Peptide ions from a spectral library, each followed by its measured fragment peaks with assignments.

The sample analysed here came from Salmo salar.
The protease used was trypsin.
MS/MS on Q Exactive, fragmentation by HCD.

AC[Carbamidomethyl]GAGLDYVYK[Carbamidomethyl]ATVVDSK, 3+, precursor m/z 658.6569
101.07 [155][internal GA-CO] 104.05 [152] 115.09 [378] 129.07 [117][internal GA] 129.10 [493][y1-H2O] 130.09 [185][y1-NH3] 133.04 [151][Imm-C(cam)] 136.08 [470][Imm-Y] 141.07 [127] 143.12 [258][internal GL-CO]
147.11 [333][y1] 171.11 [213][internal GL] 173.13 [255][internal TV-CO] 186.09 [136][internal GAG] 186.12 [148] 198.09 [393] 201.12 [179][internal TV] 204.08 [359][a2] 215.05 [610] 216.13 [148][y2-H2O]
218.06 [135][internal C[Carbamidomethyl]G] 229.12 [101][internal LD] 232.07 [533][b2] 234.14 [999][y2] 271.18 [142] 279.10 [100][internal DY] 286.14 [177][internal GLD] 289.10 [515][b3] 349.17 [261][y3] 448.24 [152][y4]
547.31 [105][y5] 648.35 [202][y6] 665.85 [105] 719.39 [312][y7] 722.86 [143][y12++] 831.43 [99] 871.94 [155][y16++] 904.51 [201][y8] 1067.57 [329][y9] 1166.63 [118][y10]
Assignment confidence: 90%

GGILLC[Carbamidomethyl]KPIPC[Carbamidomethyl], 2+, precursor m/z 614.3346
120.08 [43] 129.10 [88] 130.09 [26] 133.04 [50][Imm-C(cam)] 136.08 [58] 179.05 [312][y1] 182.04 [33] 183.11 [28] 183.15 [26][internal PI-CO] 187.11 [31]
199.18 [72][internal IL-CO] 200.14 [66][a3] 201.12 [26] 207.11 [76] 211.14 [25][internal PI] 227.18 [34][internal IL] 228.13 [315][b3] 235.11 [50] 274.12 [42][internal LC[Carbamidomethyl]] 276.10 [999][y2]
289.13 [88][internal C[Carbamidomethyl]K] 296.20 [42] 313.22 [92][a4] 315.20 [42] 339.24 [67][internal KPI] 341.22 [132][b4] 367.24 [37] 426.31 [48][a5] 454.30 [35][b5] 482.24 [59]
486.24 [44][y4] 499.27 [80][internal LC[Carbamidomethyl]KP] 501.25 [25] 521.34 [36] 612.35 [51] 725.44 [42] 774.36 [74][y6] 839.49 [28][b8] 887.45 [50][y7] 952.56 [52][b9]
Assignment confidence: 99%

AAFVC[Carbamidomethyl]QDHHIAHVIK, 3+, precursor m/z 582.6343
110.07 [221][Imm-H] 115.09 [289][a2] 120.08 [999][Imm-F] 129.10 [193][y1-H2O] 130.09 [94][y1-NH3] 133.04 [42][Imm-C(cam)] 143.08 [152][b2] 147.11 [176][y1] 191.12 [70][internal AF-CO] 209.14 [32][internal HV-CO]
219.11 [46][internal AF] 219.15 [236] 237.13 [33][internal HV] 242.19 [36][y2-H2O] 245.13 [64] 260.20 [128][y2] 290.15 [127][b3] 359.26 [55][y3] 404.12 [33][internal C[Carbamidomethyl]QD] 409.26 [33][y7++]
427.70 [35] 477.79 [40][y8++] 486.22 [57] 496.32 [48][y4] 500.22 [100] 535.75 [83] 549.75 [157] 567.36 [69][y5] 599.28 [32] 609.28 [57]
623.28 [62] 670.34 [33][y11-H2O++] 670.83 [45][y11-NH3++] 672.81 [39] 679.34 [170][y11++] 680.45 [42][y6] 728.88 [85][y12++] 802.41 [42][y13++] 817.50 [35][y7] 954.55 [40][y8]
Assignment confidence: 99%

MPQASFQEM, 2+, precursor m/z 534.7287
101.07 [290][Imm-Q] 102.06 [268][Imm-E] 104.05 [480][Imm-M] 120.08 [422][Imm-F] 129.07 [89] 133.03 [278] 150.06 [999][y1] 167.08 [247] 175.12 [135] 201.12 [284]
213.09 [233] 215.08 [90] 226.12 [340] 229.12 [89] 241.08 [164] 261.09 [601][y2-H2O] 297.16 [275][internal PQA] 357.16 [118][b3] 366.18 [89] 387.49 [103]
403.15 [125] 428.20 [123][b4] 439.14 [288] 447.65 [271] 458.19 [205] 458.52 [182] 458.86 [94] 461.15 [212] 469.66 [241] 497.22 [159][b5-H2O]
513.17 [106] 515.23 [157][b5] 550.72 [92] 565.28 [88] 580.74 [136] 644.29 [93][b6-H2O] 662.29 [90][b6] 679.32 [106] 680.32 [91] 790.37 [104]
Assignment confidence: 99%